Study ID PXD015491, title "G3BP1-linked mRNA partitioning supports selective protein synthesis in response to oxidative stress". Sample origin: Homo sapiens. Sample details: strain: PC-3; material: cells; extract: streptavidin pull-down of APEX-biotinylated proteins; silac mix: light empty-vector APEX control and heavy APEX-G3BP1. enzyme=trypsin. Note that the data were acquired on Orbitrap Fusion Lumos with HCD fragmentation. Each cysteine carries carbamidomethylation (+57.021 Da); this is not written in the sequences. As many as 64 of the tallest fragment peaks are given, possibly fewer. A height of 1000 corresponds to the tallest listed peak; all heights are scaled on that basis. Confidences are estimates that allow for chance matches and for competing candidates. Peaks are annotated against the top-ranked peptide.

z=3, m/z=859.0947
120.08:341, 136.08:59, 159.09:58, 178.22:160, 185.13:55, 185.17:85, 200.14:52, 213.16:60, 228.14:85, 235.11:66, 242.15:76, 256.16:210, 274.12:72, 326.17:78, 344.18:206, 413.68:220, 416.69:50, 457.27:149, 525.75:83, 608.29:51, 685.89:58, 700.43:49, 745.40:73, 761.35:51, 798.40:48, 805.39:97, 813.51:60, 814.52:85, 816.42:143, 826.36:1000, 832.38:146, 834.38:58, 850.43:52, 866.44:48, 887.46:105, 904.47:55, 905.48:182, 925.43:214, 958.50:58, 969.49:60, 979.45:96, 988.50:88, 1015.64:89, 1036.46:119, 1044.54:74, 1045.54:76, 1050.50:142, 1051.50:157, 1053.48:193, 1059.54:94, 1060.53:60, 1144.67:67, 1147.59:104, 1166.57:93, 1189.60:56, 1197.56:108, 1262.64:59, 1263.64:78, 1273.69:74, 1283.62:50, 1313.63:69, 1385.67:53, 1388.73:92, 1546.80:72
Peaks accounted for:
  120.08 Imm-F
  136.08 Imm-Y
  185.13 y1
  185.17 a2
  200.14 QV-28 internal
  213.16 b2
  228.14 QV internal
  235.11 YA internal
  242.15 IQ internal
  256.16 y2
  413.68 y7^2+
  826.36 y7
  925.43 y8
  1036.46 y9-17
  1044.54 b10
  1045.54 b10 isotope
  1053.48 y9
  1166.57 y10
  1262.64 b12
  1263.64 b12 isotope
  1313.63 y11
Sequence: VLPAQATEYAFAFIQVPQDDDAR[+10.0083]
ID confidence: probable
Next best: none
PTMs: a heavy SILAC label on R23 | Elemental formula: C110[13C]6H173N25[15N]4O37 | Theoretical neutral mass: 2574.2630 Da | Precursor error: -0.3 ppm | Matched intensity: 47% | Cleavages seen: 9 of 22 | Source protein: Staphylococcal nuclease domain-containing protein 1 (SND1, Q7KZF4) | Location: 788-810 | Neutral mass: 2574.262 Da